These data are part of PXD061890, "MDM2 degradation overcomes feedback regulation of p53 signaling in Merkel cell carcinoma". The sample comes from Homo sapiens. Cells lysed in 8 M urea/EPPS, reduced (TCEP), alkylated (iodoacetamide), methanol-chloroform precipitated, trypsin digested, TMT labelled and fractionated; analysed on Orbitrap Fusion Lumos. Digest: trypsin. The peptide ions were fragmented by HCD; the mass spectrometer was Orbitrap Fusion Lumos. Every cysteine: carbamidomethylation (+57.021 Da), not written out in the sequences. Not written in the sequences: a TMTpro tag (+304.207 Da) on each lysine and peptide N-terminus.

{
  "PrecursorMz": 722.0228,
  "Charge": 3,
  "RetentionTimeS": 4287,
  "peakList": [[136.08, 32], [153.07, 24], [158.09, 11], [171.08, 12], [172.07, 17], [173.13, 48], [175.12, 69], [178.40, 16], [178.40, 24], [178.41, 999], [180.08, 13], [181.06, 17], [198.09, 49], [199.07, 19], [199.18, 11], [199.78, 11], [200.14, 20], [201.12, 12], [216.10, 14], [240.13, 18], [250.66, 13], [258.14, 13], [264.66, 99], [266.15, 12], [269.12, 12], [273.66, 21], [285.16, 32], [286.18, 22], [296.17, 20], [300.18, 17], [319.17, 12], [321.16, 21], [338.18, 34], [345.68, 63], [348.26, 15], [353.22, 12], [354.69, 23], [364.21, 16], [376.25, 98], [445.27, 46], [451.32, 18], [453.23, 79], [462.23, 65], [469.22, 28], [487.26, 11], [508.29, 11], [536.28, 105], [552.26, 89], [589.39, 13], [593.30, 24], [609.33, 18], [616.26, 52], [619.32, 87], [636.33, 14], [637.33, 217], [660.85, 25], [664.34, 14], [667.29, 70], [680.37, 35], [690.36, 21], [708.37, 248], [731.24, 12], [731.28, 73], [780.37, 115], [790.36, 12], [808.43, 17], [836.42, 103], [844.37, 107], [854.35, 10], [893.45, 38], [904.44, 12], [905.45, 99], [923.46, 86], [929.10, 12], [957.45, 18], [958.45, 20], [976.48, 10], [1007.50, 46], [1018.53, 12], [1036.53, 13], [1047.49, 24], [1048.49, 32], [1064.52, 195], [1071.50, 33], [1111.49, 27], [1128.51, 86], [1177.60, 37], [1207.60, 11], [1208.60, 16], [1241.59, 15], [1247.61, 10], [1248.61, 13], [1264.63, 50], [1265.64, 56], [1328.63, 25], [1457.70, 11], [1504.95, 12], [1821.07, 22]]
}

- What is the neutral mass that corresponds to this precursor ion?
  2163.047 Da, which is the difference m/z − 1.00728 multiplied by 3.

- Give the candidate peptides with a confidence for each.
  1. ACTAQSLGNLLDM[+15.9949]MYR 95%
2. ACTAQSLGNLLDMM[+15.9949]YR 5%

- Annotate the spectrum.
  [(175.12, "y_1"), (338.18, "y_2"), (469.22, "y_3"), (616.26, "y_4"), (731.28, "y_5"), (844.37, "y_6"), (957.45, "y_7"), (1071.50, "y_8"), (1128.51, "y_9"), (1241.59, "y_10"), (1328.63, "y_11"), (376.25, "b_1"), (536.28, "b_2"), (637.33, "b_3"), (708.37, "b_4"), (836.42, "b_5"), (923.46, "b_6"), (1036.53, "b_7"), (1207.60, "b_9"), (158.09, "y_1-NH3"), (321.16, "y_2-NH3"), (552.26, "y_4-CH4SO"), (667.29, "y_5-CH4SO"), (780.37, "y_6-CH4SO"), (893.45, "y_7-CH4SO"), (1007.50, "y_8-CH4SO"), (1064.52, "y_9-CH4SO"), (1111.49, "y_9-NH3"), (1177.60, "y_10-CH4SO"), (1264.63, "y_11-CH4SO"), (619.32, "b_3-H2O"), (690.36, "b_4-H2O"), (905.45, "b_6-H2O"), (1018.53, "b_7-H2O"), (348.26, "a_1"), (508.29, "a_2"), (609.33, "a_3"), (680.37, "a_4"), (808.43, "a_5"), (240.13, "int SLG-H2O"), (258.14, "int SLG"), (285.16, "int LGN"), (136.08, "imm. Y"), (958.45, "y_7 iso1"), (1208.60, "b_9 iso1"), (1265.64, "y_11-CH4SO iso1")]